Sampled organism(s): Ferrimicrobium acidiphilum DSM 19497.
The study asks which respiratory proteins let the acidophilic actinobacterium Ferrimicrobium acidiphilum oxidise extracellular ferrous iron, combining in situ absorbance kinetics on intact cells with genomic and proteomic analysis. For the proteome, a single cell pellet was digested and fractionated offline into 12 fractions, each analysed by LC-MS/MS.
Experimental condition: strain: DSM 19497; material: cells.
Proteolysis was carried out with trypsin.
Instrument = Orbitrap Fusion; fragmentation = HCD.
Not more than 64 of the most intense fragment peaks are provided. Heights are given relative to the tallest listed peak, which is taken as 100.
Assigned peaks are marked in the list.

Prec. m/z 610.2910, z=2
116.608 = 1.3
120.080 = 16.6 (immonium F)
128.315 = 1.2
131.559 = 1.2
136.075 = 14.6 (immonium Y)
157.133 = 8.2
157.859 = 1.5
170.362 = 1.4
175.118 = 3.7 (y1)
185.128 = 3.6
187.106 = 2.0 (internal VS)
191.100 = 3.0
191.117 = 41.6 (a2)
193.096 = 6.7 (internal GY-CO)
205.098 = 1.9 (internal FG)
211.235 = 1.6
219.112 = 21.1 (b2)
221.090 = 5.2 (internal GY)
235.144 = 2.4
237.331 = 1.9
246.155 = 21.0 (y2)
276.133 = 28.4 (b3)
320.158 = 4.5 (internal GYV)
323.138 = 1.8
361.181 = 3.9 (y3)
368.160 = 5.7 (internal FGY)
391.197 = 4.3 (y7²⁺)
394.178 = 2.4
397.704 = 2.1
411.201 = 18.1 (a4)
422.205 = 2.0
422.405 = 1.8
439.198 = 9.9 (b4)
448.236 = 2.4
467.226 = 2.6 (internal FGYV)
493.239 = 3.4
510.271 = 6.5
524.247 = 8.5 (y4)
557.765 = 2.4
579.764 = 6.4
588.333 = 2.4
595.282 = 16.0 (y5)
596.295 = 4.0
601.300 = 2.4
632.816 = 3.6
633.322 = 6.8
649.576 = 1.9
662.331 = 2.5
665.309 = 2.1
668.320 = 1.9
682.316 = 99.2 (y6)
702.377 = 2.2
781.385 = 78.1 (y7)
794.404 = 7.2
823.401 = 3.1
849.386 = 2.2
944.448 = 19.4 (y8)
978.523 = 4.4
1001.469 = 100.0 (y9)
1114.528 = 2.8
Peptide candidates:
1) AFGYVSAYDAR (high, 99%)
Source protein: Bifunctional purine biosynthesis protein PurH (purH, A0A0D8FSY9) | Species: Ferrimicrobium acidiphilum
Another precursor seems to contribute: LEYLNPSGSIK/2 at m/z 610.83, with y6 588.333, b5 633.322, y7 702.377, y9 978.523